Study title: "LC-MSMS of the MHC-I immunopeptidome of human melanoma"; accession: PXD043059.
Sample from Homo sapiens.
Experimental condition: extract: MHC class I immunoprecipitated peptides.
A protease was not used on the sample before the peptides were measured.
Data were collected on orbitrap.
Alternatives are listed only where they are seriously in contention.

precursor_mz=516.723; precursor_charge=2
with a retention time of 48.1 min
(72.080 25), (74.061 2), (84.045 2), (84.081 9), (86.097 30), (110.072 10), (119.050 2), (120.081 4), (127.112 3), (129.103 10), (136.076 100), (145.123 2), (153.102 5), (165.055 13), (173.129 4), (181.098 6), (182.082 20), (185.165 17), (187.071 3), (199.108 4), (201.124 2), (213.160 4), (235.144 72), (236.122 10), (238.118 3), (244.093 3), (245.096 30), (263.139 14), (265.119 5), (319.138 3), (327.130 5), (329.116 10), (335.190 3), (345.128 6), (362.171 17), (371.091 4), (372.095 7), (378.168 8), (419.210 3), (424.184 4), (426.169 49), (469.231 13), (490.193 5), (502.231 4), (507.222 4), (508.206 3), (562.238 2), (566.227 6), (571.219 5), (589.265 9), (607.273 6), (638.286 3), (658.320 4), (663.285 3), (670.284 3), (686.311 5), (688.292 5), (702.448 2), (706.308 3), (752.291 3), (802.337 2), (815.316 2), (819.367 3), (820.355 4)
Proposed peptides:
- YVDAGTPM(+15.99)Y, firm
Mods: oxidation on M8
Monoisotopic mass: 1031.4270 Da
Intensity explained: 64%
Assigned peaks:
immonium V 72.080
immonium T 74.061
immonium Y 136.076
internal TP-H2O 181.098
y1 182.082
internal DA 187.071
internal TP 199.108
a2 235.144
internal DAG 244.093
internal PM(+15.99) 245.096
b2 263.139
y2-CH4SO 265.119
y2 329.116
y3-CH4SO 362.171
b3 378.168
y3 426.169
p-NH3^2+ 508.206
y5-H2O 566.227
b6-H2O 589.265
b6 607.273
b7-H2O 686.311
y7-CH4SO 706.308
y7-H2O 752.291